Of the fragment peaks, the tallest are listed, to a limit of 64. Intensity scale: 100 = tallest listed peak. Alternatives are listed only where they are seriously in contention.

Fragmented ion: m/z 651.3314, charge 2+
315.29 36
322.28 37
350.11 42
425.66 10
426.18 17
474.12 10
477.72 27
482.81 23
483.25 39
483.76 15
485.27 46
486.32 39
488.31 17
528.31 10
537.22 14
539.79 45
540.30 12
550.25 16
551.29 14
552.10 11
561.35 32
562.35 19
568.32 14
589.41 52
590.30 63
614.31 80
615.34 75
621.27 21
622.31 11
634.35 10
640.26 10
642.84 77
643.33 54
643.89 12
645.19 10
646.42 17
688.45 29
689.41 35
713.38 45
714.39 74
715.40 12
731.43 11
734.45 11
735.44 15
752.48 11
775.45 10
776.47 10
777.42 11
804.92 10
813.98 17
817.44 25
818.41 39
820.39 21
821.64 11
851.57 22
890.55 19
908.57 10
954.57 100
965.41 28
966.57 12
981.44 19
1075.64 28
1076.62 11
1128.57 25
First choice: [Gln->pyro-Glu]-QLLGGHVEYFR
Reliability: 0.99
Modifications: cyclisation to pyroglutamate on the N-terminus
Formula: C61H88N16O16
Explained intensity: 20%
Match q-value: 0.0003
Observed mass: 1300.648 Da
Residues the ladder does not order: Q1-L3, G4-H6, F10-R11
Annotation:
322.28  y2 +FR
485.27  y3 +Y
614.31  y4 +E
713.38  y5 +V
482.81  y8++ +GGH
589.41  b6
688.45  b7 +V
817.44  b8 +E

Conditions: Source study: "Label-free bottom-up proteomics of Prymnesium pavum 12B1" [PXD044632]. The sample comes from Prymnesium parvum. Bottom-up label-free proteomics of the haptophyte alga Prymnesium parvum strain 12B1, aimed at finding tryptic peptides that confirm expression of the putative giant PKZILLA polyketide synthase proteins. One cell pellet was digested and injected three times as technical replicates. Sample conditions: strain: 12B1; material: lyophilized cell pellet; extract: tryptic peptides (urea/SDS lysate). The protease here was trypsin. Mass spectrometer: Orbitrap Fusion. Fragmentation method: CID. The fragment scans are low resolution (about ±0.5 m/z).